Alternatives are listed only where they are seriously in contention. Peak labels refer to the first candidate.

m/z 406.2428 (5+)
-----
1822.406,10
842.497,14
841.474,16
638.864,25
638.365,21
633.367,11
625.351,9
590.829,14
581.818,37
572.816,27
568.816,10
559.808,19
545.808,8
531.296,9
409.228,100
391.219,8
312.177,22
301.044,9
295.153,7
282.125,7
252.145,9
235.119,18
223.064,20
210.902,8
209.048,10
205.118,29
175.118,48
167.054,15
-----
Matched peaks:
175.12,y1+
205.12,y3++
235.12,int. PH
295.15,y2-NH3+
312.18,y2+
391.22,y3-H2O+
409.23,y3+
638.37,b11-H2O++
638.86,b11-NH3++
Assignment: IPIRDIVFHTTLLVPHR
Conf.: 60%
Runners-up: none of these (prob. 40%)

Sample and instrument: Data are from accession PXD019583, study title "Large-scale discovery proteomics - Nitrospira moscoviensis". The sample material stems from Nitrospira moscoviensis. Sample details: run type: fraction series; strain: M-1; genome: NZ_CP011801.1; material: cells; medium: NOB mineral salts medium with nitrite; setting: membrane bioreactor, steady state; extract: soluble protein fraction, high pH reversed-phase fractionated; fraction: high pH fraction 8. Cleaved with trypsin. Mass spectrometer used: Q Exactive.